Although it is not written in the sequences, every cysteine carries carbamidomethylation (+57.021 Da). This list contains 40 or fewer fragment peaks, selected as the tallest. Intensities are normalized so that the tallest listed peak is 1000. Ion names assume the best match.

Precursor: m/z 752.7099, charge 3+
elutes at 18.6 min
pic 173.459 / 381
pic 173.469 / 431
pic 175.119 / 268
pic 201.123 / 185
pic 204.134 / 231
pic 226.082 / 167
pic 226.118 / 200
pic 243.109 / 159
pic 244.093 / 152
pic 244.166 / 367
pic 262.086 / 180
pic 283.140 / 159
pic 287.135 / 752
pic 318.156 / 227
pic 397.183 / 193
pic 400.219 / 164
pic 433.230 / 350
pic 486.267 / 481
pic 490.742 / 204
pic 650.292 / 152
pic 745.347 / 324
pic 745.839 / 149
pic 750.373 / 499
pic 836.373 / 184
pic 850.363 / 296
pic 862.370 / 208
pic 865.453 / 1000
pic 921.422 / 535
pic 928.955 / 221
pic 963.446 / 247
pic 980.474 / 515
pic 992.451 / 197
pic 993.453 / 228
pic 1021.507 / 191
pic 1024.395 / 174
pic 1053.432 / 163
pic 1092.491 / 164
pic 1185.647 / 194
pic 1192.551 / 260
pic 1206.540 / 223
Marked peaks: 204.134: y2, 243.109: internal GAN, 283.140: internal ANP, 287.135: b3, 397.183: internal PGGAN, 400.219: b4, 433.230: y9++, 486.267: y5, 865.453: y9, 928.955: y20++, 1021.507: b11
Assignment: TGQLPGGANPQQGGQPGPQPNAGK
Est. probability: 90%
Other possibilities: none close
Modified residues: none
Precursor mass error: +1.6 ppm
Matched intensity: 34%
Backbone bonds with an ion: 6 of 23
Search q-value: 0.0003
Precursor neutral mass: 2255.108 Da

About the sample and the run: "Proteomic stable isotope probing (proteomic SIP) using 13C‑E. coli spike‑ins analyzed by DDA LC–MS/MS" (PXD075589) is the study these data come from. Sample details: organism: mouse gut microbiome with Escherichia coli spike-in; material: feces peptides spiked with E. coli peptides; treatment: 13C-labeled E. coli peptide spike-in; dose: 2 atom% 13C. The peptides result from digestion with trypsin. Fragmentation was carried out by HCD, with Orbitrap Fusion as the instrument.